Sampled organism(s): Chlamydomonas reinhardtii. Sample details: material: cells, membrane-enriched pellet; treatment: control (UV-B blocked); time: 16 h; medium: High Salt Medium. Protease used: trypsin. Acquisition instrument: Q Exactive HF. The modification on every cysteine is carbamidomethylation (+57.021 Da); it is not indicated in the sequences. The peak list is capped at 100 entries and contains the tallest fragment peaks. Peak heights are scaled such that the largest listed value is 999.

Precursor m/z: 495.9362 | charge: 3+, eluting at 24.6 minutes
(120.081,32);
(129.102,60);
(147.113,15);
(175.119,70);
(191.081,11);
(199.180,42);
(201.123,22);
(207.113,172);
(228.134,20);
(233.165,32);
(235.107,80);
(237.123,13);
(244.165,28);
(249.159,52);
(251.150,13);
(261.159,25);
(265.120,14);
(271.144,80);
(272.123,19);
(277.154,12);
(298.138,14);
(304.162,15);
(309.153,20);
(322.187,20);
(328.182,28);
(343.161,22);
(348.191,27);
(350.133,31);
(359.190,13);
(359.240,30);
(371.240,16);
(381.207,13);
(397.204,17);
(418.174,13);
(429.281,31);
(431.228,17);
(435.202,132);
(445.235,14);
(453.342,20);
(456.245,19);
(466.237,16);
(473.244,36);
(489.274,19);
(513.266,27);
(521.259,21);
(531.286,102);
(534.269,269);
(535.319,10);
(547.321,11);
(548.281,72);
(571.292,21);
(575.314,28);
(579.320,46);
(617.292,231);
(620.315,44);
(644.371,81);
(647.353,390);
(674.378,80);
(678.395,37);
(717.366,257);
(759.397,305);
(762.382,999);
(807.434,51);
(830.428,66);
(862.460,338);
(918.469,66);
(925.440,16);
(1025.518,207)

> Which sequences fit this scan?
* SFLLYTSGSTGKPK	0.99

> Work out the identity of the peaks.
m/z 120.08: imm F
m/z 129.10: y1-H2O
m/z 147.11: y1
m/z 207.11: a2
m/z 235.11: b2
m/z 244.17: y2
m/z 348.19: b3
m/z 381.21: y8 2+
m/z 429.28: y4
m/z 513.27: y10 2+
m/z 674.38: y7
m/z 862.46: y9
m/z 1025.52: y10

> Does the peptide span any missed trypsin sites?
Missed cleavages: none.

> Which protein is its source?
Acetyl-coenzyme A synthetase (CHLRE_07g353450v5, A8JFR9), residues 276 to 289.

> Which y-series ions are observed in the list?
y1, y2, y4, y7, y8, y9 and y10.